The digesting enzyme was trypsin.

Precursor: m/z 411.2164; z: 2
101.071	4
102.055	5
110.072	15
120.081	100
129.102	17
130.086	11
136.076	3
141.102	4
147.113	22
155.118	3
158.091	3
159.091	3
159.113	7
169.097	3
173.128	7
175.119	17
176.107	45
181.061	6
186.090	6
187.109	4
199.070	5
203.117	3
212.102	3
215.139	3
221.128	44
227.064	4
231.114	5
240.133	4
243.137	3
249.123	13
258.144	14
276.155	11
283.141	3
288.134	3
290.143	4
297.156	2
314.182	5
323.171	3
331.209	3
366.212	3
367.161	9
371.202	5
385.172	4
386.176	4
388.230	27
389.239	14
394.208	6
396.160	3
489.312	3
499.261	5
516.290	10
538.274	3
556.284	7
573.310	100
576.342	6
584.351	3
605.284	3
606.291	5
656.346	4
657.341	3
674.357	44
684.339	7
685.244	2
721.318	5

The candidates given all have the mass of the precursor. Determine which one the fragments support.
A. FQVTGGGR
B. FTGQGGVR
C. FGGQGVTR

Chosen: B (FTGQGGVR). Matched b and y ions by option: 2 for A, 7 for B and 2 for C.

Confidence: very strong, 99%
Fragment annotation:
y1	175.119
y3	331.209
y4	388.230
y5	516.290
y6	573.310
y7	674.357
b2	249.123
y1-NH3	158.091
y3-NH3	314.182
y4-NH3	371.202
y5-NH3	499.261
y6-NH3	556.284
y7-H2O	656.346
b2-H2O	231.114
b3-H2O	288.134
a2	221.128
Q immonium	101.071
F immonium	120.081